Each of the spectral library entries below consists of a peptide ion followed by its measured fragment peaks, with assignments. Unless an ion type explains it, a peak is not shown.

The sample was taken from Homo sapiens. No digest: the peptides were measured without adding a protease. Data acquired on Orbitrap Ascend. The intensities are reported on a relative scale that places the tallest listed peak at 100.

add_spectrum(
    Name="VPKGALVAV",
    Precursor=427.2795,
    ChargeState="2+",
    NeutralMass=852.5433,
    mz_values=[118.086, 169.134, 189.124, 197.129, 226.156, 325.223, 341.219, 453.283, 467.298, 538.375, 566.367, 637.441, 657.428, 665.435, 708.480, 736.473, 754.481],
    intensity_values=[26, 12, 48, 9, 8, 6, 5, 5, 11, 8, 92, 19, 5, 100, 8, 60, 32],
    ann=["y(1)", "a(2)", "y(2)", "b(2)", "int PK", "b(3)", "int GALV", "b(5)", "int PKGAL", "a(6)", "b(6)", "a(7)", "y(7)", "b(7)", "a(8)", "b(8)", "y(8)"]
)
Confidence: 0.99

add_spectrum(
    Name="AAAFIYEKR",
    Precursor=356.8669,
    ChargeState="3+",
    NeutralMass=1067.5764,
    mz_values=[115.087, 120.081, 136.076, 175.119, 298.163, 303.214, 354.706, 414.247, 432.257, 463.758, 595.320, 619.318, 708.403, 855.475],
    intensity_values=[16, 57, 27, 15, 7, 26, 4, 4, 15, 7, 100, 9, 63, 23],
    ann=["a(2)", "imm F", "imm Y", "y(1)", "y(4)^2", "y(2)", "y(5)^2", "y(3)-H2O", "y(3)", "y(7)^2", "y(4)", "b(6)-H2O", "y(5)", "y(6)"]
)
Confidence: 0.99

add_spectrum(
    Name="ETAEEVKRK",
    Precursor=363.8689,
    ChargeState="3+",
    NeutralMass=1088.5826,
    mz_values=[129.102, 145.097, 155.082, 173.093, 201.088, 231.098, 303.215, 330.215, 431.309, 480.779, 530.378, 641.410, 659.420, 770.451, 788.462, 859.499],
    intensity_values=[44, 9, 8, 17, 14, 6, 20, 9, 14, 18, 8, 36, 19, 62, 49, 100],
    ann=["y(1)-H2O", "int TA-CO", "int TA-H2O", "int TA", "int AE", "b(2)", "y(2)", "y(5)^2", "y(3)", "y(8)^2", "y(4)", "y(5)-H2O", "y(5)", "y(6)-H2O", "y(6)", "y(7)"]
)
Confidence: 0.90

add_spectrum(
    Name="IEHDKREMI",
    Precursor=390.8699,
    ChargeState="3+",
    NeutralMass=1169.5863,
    mz_values=[110.071, 215.139, 548.288, 676.382, 791.410, 928.467, 1039.500, 1057.511],
    intensity_values=[21, 17, 10, 39, 59, 78, 100, 67],
    ann=["imm H", "a(2)", "y(4)", "y(5)", "y(6)", "y(7)", "b(8)", "y(8)"]
)
Confidence: 0.99